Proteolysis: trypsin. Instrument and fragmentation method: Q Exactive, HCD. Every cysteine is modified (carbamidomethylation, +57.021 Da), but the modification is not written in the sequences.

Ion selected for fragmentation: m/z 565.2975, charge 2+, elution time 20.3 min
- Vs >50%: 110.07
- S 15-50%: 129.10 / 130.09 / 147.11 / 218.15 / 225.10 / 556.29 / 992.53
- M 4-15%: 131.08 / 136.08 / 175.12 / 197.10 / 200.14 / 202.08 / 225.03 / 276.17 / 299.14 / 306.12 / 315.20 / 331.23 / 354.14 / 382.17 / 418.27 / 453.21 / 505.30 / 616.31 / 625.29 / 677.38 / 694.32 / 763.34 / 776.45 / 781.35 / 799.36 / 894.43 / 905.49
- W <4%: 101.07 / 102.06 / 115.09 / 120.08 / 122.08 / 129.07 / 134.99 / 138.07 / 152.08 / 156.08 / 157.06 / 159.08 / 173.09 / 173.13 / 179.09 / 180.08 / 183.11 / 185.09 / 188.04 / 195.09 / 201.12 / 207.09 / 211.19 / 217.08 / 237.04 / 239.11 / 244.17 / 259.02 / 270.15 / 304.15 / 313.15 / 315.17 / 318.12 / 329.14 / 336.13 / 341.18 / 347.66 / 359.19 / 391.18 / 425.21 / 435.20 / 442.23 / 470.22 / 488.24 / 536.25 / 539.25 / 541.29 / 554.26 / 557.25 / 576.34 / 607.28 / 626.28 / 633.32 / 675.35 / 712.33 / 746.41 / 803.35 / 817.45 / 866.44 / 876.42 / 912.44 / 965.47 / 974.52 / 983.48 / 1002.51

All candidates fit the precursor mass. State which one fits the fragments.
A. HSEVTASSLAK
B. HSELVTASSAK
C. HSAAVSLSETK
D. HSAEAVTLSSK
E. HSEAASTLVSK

A, sequence HSEVTASSLAK. Matched b and y ions stand at 20 for A, 9 for B, 5 for C, 5 for D and 7 for E.

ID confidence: secure, 99%
Annotation:
  147.11 y1
  218.15 y2
  331.23 y3
  418.27 y4
  505.30 y5
  576.34 y6
  677.38 y7
  776.45 y8
  905.49 y9
  992.53 y10
  225.10 b2
  354.14 b3
  453.21 b4
  554.26 b5
  625.29 b6
  313.15 b6^2+
  712.33 b7
  799.36 b8
  912.44 b9
  983.48 b10
  129.10 y1-18
  130.09 y1-17
  200.14 y2-18
  201.12 y2-17
  974.52 y10-18
  207.09 b2-18
  336.13 b3-18
  435.20 b4-18
  536.25 b5-18
  607.28 b6-18
  304.15 b6-18^2+
  694.32 b7-18
  347.66 b7-18^2+
  781.35 b8-18
  391.18 b8-18^2+
  894.43 b9-18
  965.47 b10-18
  197.10 a2
  425.21 a4
  556.29 prec-18^2+
  131.08 internal AS-28
  159.08 internal AS
  173.09 internal TA
  217.08 internal SE
  359.19 internal VTAS
  102.06 immonium E
  110.07 immonium H